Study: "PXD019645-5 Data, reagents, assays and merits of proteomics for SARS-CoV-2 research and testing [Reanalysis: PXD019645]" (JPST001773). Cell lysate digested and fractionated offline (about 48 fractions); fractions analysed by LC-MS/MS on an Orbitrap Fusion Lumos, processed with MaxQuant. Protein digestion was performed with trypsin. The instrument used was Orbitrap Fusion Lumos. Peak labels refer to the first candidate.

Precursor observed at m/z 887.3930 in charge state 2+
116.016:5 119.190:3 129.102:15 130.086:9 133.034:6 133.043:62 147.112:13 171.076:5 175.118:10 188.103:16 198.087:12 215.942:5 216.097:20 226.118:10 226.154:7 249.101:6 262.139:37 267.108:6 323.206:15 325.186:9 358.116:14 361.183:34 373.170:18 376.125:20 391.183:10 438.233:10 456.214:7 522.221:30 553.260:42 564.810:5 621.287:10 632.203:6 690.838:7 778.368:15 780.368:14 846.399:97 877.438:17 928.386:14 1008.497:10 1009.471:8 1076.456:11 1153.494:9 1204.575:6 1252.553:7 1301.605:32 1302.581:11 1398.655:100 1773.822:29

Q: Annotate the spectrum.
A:
| m/z | ion |
|---|---|
| 147.112 | y1 +K |
| 262.139 | y2 +D |
| 391.183 | y3 +E |
| 522.221 | y4 +M |
| 621.287 | y5 +V |
| 846.399 | y7 +PQ |
| 1076.456 | y9 +DD |
| 1301.605 | y11 +PK |
| 1398.655 | y12 +P |
| 216.097 | b2 +NT |
| 376.125 | b3 +C[+57.0215] |
| 928.386 | b8 |
| 1153.494 | b10 +PQ |
| 1252.553 | b11 +V |
| 129.102 | y1-H2O |
| 130.086 | y1-NH3 |
| 373.170 | y3-H2O |
| 690.838 | y12-H2O²⁺ |
| 198.087 | b2-H2O |
| 358.116 | b3-H2O |
| 188.103 | a2 |
| 226.118 | int(PQ) |
| 226.154 | int(PK) |
| 323.206 | int(PPK) |
| 325.186 | int(PQV) |
| 438.233 | int(PPKD) |
| 553.260 | int(PPKDD) |
| 133.043 | imm C(cam) |

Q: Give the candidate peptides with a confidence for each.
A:
* NTC[+57.0215]PPKDDPQVMEDK | firm, 99%

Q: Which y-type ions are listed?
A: y1, y2, y3, y4, y5, y7, y9, y11 and y12.

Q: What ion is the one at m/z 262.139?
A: The peak at m/z 262.139 is the ion y2, which here means the last 2 residues (DK), charge 1+.

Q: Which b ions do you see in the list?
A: b2, b3, b8, b10 and b11.